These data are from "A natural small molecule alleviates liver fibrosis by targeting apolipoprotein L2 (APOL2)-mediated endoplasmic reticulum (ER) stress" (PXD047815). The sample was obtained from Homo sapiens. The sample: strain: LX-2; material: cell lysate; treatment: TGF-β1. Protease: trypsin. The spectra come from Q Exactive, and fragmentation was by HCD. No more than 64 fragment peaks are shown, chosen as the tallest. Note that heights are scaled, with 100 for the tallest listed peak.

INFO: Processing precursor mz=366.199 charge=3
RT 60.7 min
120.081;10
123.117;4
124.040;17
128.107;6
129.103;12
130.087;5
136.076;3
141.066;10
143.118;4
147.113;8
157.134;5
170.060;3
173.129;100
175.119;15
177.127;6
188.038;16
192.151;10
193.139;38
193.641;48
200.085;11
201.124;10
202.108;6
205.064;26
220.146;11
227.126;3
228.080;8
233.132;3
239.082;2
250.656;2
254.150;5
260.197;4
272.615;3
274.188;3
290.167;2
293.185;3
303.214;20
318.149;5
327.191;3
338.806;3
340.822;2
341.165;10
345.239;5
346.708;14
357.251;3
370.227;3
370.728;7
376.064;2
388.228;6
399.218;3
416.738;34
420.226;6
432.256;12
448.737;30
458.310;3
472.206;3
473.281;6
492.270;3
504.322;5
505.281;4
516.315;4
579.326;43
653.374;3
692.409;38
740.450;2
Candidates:
1) SLGM(ox)IFEKR (confident, 99%)
Modifications: oxidation on M4
Elemental formula: C48H81N13O14S
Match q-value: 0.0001
Protein: Ornithine transcarbamylase, mitochondrial (OTC, P00480)
Residues: 81-89
Species: Homo sapiens
Residues the ladder does not order: none
Fragment assignments: 120.081 F immonium, 173.129 a2, 175.119 y1, 201.124 b2, 205.064 internal GM(ox), 290.167 y4^2, 303.214 y2, 318.149 internal LGM(ox), 346.708 y5^2, 388.228 y6-64^2, 416.738 y7-64^2, 420.226 y6^2, 432.256 y3, 448.737 y7^2, 473.281 y8-64^2, 505.281 y8^2, 579.326 y4, 692.409 y5